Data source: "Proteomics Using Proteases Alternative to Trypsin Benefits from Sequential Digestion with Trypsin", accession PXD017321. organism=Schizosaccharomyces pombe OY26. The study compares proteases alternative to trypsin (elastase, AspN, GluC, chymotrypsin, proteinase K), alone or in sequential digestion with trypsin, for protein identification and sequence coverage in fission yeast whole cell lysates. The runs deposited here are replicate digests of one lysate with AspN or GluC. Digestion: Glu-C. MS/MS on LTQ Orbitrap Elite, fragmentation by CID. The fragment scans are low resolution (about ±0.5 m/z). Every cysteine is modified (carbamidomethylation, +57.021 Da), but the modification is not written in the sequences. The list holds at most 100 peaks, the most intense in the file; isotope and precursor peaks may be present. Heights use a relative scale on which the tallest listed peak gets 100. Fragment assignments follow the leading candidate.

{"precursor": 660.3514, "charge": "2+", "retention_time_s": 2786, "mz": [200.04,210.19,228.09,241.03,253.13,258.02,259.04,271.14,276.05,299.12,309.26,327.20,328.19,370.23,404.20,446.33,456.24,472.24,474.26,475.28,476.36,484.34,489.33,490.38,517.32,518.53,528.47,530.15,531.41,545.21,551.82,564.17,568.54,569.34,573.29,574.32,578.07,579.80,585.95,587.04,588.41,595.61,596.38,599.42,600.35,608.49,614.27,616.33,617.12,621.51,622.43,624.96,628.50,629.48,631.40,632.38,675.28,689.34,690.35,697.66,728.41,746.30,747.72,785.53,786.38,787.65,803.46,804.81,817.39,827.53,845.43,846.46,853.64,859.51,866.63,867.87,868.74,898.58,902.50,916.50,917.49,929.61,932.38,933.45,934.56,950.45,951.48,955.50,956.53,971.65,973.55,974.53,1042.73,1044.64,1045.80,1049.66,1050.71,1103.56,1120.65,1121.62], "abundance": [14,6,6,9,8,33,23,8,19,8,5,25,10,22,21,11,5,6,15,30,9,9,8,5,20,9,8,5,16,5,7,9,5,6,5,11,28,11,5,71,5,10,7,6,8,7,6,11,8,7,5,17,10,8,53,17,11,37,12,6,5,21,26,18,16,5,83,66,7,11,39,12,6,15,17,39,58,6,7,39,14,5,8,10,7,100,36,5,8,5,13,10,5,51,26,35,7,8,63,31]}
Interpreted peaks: b2 at 200.04 | b3-H2O at 253.13 | b3 at 271.14 | y2 at 276.05 | b4 at 370.23 | y3 at 404.20 | y4 at 475.28 | y4 M+1 at 476.36 | a5 at 489.33 | b5 at 517.32 | y5 or b6 at 574.32 | b12++ at 587.04 | y6-NH3 at 614.27 | y12++ at 624.96 | y6 at 631.40 | y6 M+1 at 632.38 | b7 at 689.34 | b7 M+1 at 690.35 | y7 or b8 at 746.30 | y8 at 803.46 | b9-H2O at 827.53 | b9 at 845.43 | b9 M+1 at 846.46 | b10-H2O at 898.58 | b10 at 916.50 | b10 M+1 at 917.49 | y9-NH3 at 933.45 | y9-NH3 M+1 at 934.56 | y9 at 950.45 | y9 M+1 at 951.48 | b11 at 1044.64 | b11 M+1 at 1045.80 | y10 at 1049.66 | y10 M+1 at 1050.71 | y11-NH3 at 1103.56 | y11 at 1120.65 | y11 M+1 at 1121.62
Best match: AKAVFGDGVAKQE (99%)
Share of listed intensity explained: 57%; Bond coverage: 10 of 12; Protein: Ran-specific GTPase-activating protein 1 (sbp1, Q09717); Species: Schizosaccharomyces pombe; Order not shown by the fragments: G6-D7, G8-V9